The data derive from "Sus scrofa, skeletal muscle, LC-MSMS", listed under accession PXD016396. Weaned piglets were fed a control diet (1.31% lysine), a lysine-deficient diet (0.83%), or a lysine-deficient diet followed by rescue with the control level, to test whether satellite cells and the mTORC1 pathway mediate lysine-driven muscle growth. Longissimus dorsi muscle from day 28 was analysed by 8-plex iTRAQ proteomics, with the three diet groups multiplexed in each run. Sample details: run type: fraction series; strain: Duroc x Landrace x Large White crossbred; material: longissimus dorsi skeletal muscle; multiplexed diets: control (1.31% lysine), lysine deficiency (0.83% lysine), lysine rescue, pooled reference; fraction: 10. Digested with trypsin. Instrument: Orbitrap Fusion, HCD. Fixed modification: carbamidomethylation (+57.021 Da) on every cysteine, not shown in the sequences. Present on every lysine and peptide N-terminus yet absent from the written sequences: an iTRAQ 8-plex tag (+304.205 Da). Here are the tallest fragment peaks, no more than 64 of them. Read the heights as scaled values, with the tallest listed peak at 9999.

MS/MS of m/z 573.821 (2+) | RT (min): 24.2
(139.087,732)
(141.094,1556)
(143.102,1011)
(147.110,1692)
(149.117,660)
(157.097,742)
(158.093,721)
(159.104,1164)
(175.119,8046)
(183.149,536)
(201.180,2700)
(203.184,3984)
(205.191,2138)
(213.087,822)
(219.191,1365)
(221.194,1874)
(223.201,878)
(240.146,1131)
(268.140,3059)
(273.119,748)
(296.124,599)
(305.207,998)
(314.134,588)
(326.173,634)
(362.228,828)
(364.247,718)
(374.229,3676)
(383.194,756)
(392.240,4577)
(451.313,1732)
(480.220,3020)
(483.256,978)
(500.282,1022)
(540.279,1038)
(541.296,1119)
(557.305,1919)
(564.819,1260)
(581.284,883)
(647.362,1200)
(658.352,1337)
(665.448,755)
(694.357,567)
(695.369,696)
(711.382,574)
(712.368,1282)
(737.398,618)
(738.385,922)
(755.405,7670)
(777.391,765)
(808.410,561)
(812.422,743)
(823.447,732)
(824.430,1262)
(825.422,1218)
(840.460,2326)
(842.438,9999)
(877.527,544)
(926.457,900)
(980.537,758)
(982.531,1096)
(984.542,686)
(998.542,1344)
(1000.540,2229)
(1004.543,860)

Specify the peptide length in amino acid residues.
Number of residues: 8.

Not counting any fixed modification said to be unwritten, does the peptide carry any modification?
No modifications to list.

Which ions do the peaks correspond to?
y1 175.119; y4 500.282; y5 557.305; y6 658.352; y7 755.405; b4 647.362; y1-NH3 158.093; y2-NH3 273.119; y4-NH3 483.256; y5-NH3 540.279; y7-H2O 737.398; y7-NH3 738.385; a1 364.247; prec-H2O^2 564.819; internal-PLD 326.173; internal-GPLD 383.194

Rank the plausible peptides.
- SPTGPLDR, 99%

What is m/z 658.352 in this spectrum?
Identity of m/z 658.352: y6 - the last 6 residues (TGPLDR), charge 1+.

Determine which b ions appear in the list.
b4.